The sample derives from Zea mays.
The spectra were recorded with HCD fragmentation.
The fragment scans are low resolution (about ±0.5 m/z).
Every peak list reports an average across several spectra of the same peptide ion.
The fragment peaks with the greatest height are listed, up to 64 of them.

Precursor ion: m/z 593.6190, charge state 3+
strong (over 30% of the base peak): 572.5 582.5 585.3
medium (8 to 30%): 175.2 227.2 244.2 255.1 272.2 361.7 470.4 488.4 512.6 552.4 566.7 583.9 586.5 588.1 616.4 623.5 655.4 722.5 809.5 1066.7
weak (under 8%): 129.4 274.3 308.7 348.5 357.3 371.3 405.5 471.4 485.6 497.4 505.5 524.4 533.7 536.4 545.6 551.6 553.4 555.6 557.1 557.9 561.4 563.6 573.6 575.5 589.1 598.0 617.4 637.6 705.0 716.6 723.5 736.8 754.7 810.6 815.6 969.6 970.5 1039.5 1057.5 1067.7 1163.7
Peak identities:
mz,ion
175.2,y1+
227.2,b2-NH3+
244.2,b2+
255.1,y2-NH3+
272.2,y2+
308.7,b5++
357.3,b6++
361.7,y6++
371.3,y3+
405.5,y7++
470.4,y4+
488.4,b4+
512.6,y13+++
533.7,y9++
582.5,y10++
585.3,y5+
586.5,y5+ isotope
598.0,b10++
616.4,b5+
617.4,b5+ isotope
655.4,b11++
705.0,b12++
722.5,y6+
723.5,y6+ isotope
809.5,y7+
969.6,y8+
970.5,b8+
1057.5,b9+
1066.7,y9+
1067.7,y9+ isotope
1163.7,y10+
Top candidate: SRPM[Oxidation]QPPC[Carbamidomethyl]SHDVVPR (99%)
Modified residues: oxidation on M4 and carbamidomethylation on C8; Formula: C73H119N25O23S2; Monoisotopic mass: 1777.8352 Da; Share of listed intensity explained: 53%